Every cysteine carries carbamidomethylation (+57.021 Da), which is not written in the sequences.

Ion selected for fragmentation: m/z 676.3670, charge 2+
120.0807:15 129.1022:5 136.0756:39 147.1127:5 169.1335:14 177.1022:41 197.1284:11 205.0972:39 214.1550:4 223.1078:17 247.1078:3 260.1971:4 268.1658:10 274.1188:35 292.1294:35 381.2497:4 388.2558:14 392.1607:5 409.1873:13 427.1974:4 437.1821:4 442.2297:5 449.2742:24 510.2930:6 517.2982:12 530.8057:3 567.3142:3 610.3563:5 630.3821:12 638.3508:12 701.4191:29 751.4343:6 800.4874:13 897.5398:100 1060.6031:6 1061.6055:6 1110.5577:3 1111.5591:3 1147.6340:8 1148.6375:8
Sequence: GFSYPVALEGALK (high, 99%)
Mods: none | Molecular formula: C64H98N14O18 | Monoisotopic mass: 1350.7184 Da | Precursor error: +0.8 ppm | Bond coverage: 10 of 12 | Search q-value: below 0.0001 | Measured neutral mass: 1350.719 Da | Residues whose order the peaks leave open: G1-F2, G10-A11
Peak annotations:
120.0807 15 imm. F
129.1022 5 y1-H2O+
136.0756 39 imm. Y
147.1127 5 y1+
169.1335 14 int. PV-CO
177.1022 41 a2+
197.1284 11 int. PV
205.0972 39 b2+
214.1550 4 unknown
223.1078 17 unknown
247.1078 3 unknown
260.1971 4 y2+
268.1658 10 int. PVA
274.1188 35 b3-H2O+
292.1294 35 b3+
381.2497 4 int. PVAL
388.2558 14 y4+
392.1607 5 unknown
409.1873 13 unknown
427.1974 4 unknown
437.1821 4 b4-H2O+
442.2297 5 unknown
449.2742 24 y9++
510.2930 6 int. PVALE
517.2982 12 y5+
530.8057 3 y10++
567.3142 3 int. PVALEG
610.3563 5 unknown
630.3821 12 y6+
638.3508 12 unknown
701.4191 29 y7+
751.4343 6 unknown
800.4874 13 y8+
897.5398 100 y9+
1060.6031 6 y10+
1061.6055 6 y10+ iso1
1110.5577 3 unknown
1111.5591 3 unknown
1147.6340 8 y11+
1148.6375 8 y11+ iso1

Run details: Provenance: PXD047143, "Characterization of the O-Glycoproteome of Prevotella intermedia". The sample was taken from Prevotella intermedia ATCC 25611 = DSM 20706. Conditions of this sample: strain: ATCC 25611. The proteins underwent trypsin digestion. Mass spectrometer used: Orbitrap Fusion Lumos.